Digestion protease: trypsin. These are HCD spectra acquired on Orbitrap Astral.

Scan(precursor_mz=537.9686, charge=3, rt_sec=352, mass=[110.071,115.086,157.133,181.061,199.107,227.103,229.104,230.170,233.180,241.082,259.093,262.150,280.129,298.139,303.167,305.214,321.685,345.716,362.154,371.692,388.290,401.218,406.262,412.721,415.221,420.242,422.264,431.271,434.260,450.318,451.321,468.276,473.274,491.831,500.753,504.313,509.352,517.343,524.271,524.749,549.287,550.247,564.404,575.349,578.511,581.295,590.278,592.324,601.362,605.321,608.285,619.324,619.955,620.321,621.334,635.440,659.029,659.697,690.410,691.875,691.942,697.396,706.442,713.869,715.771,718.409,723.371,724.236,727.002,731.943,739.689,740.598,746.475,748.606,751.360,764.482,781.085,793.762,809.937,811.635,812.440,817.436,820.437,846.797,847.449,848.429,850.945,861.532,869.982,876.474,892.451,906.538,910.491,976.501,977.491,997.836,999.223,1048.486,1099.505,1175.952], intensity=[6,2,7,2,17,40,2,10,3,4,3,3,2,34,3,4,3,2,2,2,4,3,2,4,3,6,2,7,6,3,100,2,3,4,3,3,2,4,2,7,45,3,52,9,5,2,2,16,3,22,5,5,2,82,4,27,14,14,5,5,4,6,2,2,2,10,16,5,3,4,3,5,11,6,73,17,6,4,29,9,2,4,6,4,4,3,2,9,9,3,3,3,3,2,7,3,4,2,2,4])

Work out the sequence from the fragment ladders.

Precursor m/z 537.9686, charge 3+, neutral mass 1610.884 Da.

The y-ion series, read from the C-terminus, with a start of 19.018 (water plus a proton):
y1 451.321: +432.303 = K(+304.21)
y2 564.404: +113.083 = L/I
y3 635.440: +71.036 = A
y4 764.482: +129.042 = E
y5 861.532: +97.050 = P
From the last y ion to the whole peptide (MH+): 750.36 = a gap, not read here

Take a proton (1.007) as the start and read the b series from the N-terminus:
b1 434.260: +433.253 = E with the terminal +304.21
b2 549.287: +115.027 = D
b3 620.321: +71.034 = A
b4 751.360: +131.039 = M
b(n) 1048.486: +297.126 = a gap, not read here
Mass difference, last b ion to MH+ minus H2O: 545.39 = tentatively K(+304.21) + L/I, order unknown

So the match is [+304.2071]-EDAMPEALK[+304.2071], and its mass works out to 1610.883 Da. Telling L from I takes more than these masses.

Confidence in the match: very high
Marked peaks: y1 (451.321) | y2 (564.404) | y3 (635.440) | y4 (764.482) | y5 (861.532) | y5^2+ (431.271) | b1 (434.260) | b2 (549.287) | b3 (620.321) | b4 (751.360) | b7 (1048.486) | y4-H2O (746.475) | y5-H2O^2+ (422.264) | a1 (406.262) | a3 (592.324) | internal PE-CO (199.107) | internal PE (227.103) | internal PEA-H2O (280.129) | internal PEA (298.139) | cleaved tag (305.214)